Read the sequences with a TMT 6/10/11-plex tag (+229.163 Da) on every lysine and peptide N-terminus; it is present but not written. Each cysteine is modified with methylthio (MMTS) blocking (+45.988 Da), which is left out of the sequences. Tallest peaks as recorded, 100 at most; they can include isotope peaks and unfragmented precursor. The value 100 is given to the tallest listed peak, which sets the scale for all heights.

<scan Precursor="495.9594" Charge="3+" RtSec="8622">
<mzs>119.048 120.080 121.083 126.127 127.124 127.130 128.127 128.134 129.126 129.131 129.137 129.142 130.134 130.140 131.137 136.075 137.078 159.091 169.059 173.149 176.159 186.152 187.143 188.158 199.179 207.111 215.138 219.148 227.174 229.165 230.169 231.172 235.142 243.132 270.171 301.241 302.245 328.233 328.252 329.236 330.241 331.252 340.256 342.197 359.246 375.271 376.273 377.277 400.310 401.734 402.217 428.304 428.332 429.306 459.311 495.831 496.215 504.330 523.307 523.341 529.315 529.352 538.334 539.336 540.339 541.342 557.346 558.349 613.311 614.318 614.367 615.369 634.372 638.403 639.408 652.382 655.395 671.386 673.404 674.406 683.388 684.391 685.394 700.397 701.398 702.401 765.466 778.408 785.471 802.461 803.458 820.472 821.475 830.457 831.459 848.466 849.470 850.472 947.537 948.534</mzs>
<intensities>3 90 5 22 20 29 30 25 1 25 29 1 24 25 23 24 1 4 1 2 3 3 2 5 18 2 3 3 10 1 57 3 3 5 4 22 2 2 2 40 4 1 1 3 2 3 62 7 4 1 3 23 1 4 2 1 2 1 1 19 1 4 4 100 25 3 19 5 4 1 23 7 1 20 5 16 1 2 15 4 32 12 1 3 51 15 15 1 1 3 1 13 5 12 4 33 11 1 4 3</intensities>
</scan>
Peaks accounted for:
376.27 y1 +K
539.34 y2 +Y
270.17 y2^2
638.40 y3 +V
785.47 y4 +F
329.24 b1 +V
428.30 b2 +V
557.35 b3 +E
614.37 b4 +G
701.40 b5 +S
848.47 b6 +F
947.54 b7 +V
359.25 y1-NH3
683.39 b5-H2O
830.46 b6-H2O
301.24 a1
400.31 a2
529.35 a3
673.40 a5
820.47 a6
120.08 immonium F
136.08 immonium Y
230.17 cleaved tag
126.13 reporter ion
127.12 reporter ion
127.13 reporter ion
128.13 reporter ion
128.13 reporter ion
129.13 reporter ion
129.13 reporter ion
129.14 reporter ion
129.14 reporter ion
130.13 reporter ion
130.14 reporter ion
131.14 reporter ion
121.08 immonium F+i
137.08 immonium Y+i
231.17 cleaved tag+i
302.25 a1+i
330.24 b1+i
377.28 y1+i
429.31 b2+i
540.34 y2+i
541.34 y2+2i
558.35 b3+i
615.37 b4+i
639.41 y3+i
674.41 a5+i
684.39 b5-H2O+i
685.39 b5-H2O+2i
702.40 b5+i
821.48 a6+i
831.46 b6-H2O+i
849.47 b6+i
850.47 b6+2i
948.53 b7+i
Assignment: VVEGSFVYK
Confidence: high, 99%
Next best: -
Mods: only the fixed ones
Calculated monoisotopic mass: 1484.8645 Da
Mass error: -5.4 ppm
Share of listed intensity explained: 86%
Precursor neutral mass: 1484.856 Da
Order taken from the database: none

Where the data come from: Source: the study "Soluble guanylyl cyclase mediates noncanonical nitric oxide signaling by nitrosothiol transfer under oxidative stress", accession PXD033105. Organisms in this study: Mus musculus and Rattus norvegicus. Digestion was done with trypsin. Instrument for these spectra: Q Exactive HF.